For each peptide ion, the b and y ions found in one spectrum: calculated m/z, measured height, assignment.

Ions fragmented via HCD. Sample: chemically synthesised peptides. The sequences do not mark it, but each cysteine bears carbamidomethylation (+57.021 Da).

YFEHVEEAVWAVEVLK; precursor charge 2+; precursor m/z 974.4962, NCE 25
'147.113' '0.190' y1;
'260.197' '0.370' y2;
'311.139' '0.080' b2;
'359.265' '0.180' y3;
'488.308' '0.420' y4;
'577.241' '0.590' b4;
'587.376' '0.190' y5;
'658.413' '0.220' y6;
'676.309' '1.000' b5;
'681.312' '0.290' b11(2+);
'730.846' '0.290' b12(2+);
'754.909' '0.850' y13(2+);
'795.367' '0.190' b13(2+);
'805.352' '0.340' b6;
'819.430' '0.330' y14(2+);
'844.493' '0.540' y7;
'844.901' '0.180' b14(2+);
'934.394' '0.320' b7;
'943.561' '0.270' y8;
'1005.431' '0.320' b8;
'1014.598' '0.330' y9;
'1104.500' '0.470' b9;
'1143.641' '0.280' y10;
'1272.683' '0.940' y11;
'1290.579' '0.180' b10;
'1361.616' '0.250' b11;
'1371.752' '0.350' y12;
'1460.684' '0.070' b12

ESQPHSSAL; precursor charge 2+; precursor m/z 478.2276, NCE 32
'132.102' '0.810' y1;
'203.139' '0.220' y2;
'217.082' '0.940' b2;
'345.140' '0.110' b3;
'377.203' '0.040' y4;
'514.262' '0.730' y5;
'579.252' '0.090' b5;
'611.315' '1.000' y6;
'666.284' '0.100' b6;
'739.373' '0.140' y7;
'753.316' '0.130' b7;
'824.353' '0.190' b8

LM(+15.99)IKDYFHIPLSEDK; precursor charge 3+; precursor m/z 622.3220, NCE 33
'147.113' '0.070' y1;
'261.127' '0.160' b2;
'262.140' '0.160' y2;
'344.679' '0.080' y6(2+);
'374.211' '0.030' b3;
'391.182' '0.030' y3;
'469.751' '0.030' y8(2+);
'478.214' '0.180' y4;
'532.765' '0.340' b8(2+);
'589.307' '0.040' b9(2+);
'591.298' '0.060' y5;
'617.333' '0.030' b5;
'624.817' '0.020' y10(2+);
'682.330' '0.030' y11(2+);
'688.351' '1.000' y6;
'746.378' '0.050' y12(2+);
'780.396' '0.020' b6;
'801.435' '0.110' y7;
'802.920' '0.060' y13(2+);
'927.464' '0.130' b7;
'938.494' '0.030' y8;
'1064.523' '0.060' b8;
'1085.563' '0.010' y9;
'1177.607' '0.020' b9;
'1363.653' '0.010' y11